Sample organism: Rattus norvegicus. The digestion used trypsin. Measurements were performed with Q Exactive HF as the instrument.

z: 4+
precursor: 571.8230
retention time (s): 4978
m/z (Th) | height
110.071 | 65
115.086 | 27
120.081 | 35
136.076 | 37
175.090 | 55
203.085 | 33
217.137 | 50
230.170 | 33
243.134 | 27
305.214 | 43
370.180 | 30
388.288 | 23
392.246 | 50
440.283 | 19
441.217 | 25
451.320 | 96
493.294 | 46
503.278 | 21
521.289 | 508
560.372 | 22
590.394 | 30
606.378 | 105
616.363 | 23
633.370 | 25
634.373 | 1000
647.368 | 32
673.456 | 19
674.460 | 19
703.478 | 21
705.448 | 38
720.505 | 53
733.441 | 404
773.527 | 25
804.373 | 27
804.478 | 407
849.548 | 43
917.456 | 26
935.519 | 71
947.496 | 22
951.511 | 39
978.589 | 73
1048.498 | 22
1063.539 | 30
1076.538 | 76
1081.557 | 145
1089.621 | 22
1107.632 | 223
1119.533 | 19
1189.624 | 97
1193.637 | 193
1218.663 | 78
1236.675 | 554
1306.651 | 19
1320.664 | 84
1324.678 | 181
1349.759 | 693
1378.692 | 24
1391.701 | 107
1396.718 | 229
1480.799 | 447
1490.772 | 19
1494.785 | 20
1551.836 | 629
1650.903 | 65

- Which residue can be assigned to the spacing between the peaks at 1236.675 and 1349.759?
  The residue mass of leucine or isoleucine (L/I) is 113.084, which matches the gap of 113.084.

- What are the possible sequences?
  [TMTpro]-SELVAMLEEEELRK[TMTpro]
Probability correct: 0.99

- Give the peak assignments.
  451.32 [y1], 720.51 [y3], 849.55 [y4], 978.59 [y5], 1107.63 [y6], 1236.68 [y7], 1349.76 [y8], 1480.80 [y9], 1551.84 [y10], 1650.90 [y11], 392.25 [b1], 521.29 [b2], 634.37 [b3], 733.44 [b4], 804.48 [b5], 935.52 [b6], 590.39 [y2-NH3], 703.48 [y3-NH3], 1089.62 [y6-H2O], 1218.66 [y7-H2O], 503.28 [b2-H2O], 616.36 [b3-H2O], 493.29 [a2], 606.38 [a3], 705.45 [a4], 175.09 [internal-AM-CO], 203.09 [internal-AM], 243.13 [internal-EL], 305.21 [tag ion]

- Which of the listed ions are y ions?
  y1, y3, y4, y5, y6, y7, y8, y9, y10 and y11.

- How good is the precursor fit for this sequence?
  m/z calculated: 571.8233. Resulting error: -0.5 ppm.

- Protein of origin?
  ADP-ribosylation factor-like protein 1 (Arl1, P61212), residues 105 to 118.